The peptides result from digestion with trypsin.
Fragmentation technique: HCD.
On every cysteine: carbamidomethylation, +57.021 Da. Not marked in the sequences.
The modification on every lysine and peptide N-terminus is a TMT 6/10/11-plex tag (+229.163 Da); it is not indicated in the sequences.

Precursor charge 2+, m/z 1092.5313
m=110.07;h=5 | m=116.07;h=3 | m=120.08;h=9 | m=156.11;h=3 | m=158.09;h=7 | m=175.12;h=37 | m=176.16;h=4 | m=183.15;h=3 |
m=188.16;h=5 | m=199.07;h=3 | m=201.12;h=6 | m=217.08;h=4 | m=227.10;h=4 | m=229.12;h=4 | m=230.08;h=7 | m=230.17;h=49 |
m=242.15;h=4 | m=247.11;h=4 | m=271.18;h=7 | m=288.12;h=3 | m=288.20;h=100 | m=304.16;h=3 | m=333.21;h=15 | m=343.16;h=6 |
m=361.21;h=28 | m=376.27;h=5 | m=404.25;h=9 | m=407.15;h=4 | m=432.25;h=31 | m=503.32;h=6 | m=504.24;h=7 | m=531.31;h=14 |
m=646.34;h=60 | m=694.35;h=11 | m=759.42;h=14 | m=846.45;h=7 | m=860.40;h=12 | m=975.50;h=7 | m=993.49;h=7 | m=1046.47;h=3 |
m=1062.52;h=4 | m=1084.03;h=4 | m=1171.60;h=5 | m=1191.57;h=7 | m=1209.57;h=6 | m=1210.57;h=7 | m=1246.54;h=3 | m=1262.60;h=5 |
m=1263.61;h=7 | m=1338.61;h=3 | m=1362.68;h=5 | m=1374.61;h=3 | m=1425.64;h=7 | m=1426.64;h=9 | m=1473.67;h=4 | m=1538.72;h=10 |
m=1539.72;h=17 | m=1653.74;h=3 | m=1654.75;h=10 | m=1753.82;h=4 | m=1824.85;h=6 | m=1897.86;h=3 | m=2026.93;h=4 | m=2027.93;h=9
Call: MAVDISESEAVESGFDIR - near certain
Elemental formula: C90[13C]4H151N22[15N]O34S; Mass error: -6.3 ppm; Bonds covered: 13 of 17; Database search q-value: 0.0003; Observed mass: 2183.048 Da; Order not fixed by the main ion series: V11-E12, S13-D16
Marked peaks:
imm. F 120.08
y1-NH3 158.09
y1 175.12
int(SE-H2O) 199.07
int(IS) 201.12
int(SE) 217.08
int(DI) 229.12
whole tag 230.17
y2-NH3 271.18
int(SEA) 288.12
y2 288.20
a1 333.21
b1 361.21
a2 404.25
int(SGFD) 407.15
b2 432.25
a3 503.32
b3 531.31
b4 646.34
y6 694.35
b5 759.42
b6 846.45
b7 975.50
y9 993.49
b8 1062.52
precursor-NH3²⁺ 1084.03
b9 1191.57
y11 1209.57
y11 iso1 1210.57
b10 1262.60
b10 iso1 1263.61
y12 1338.61
y13 1425.64
y13 iso1 1426.64
y14 1538.72
y14 iso1 1539.72
y15 1653.74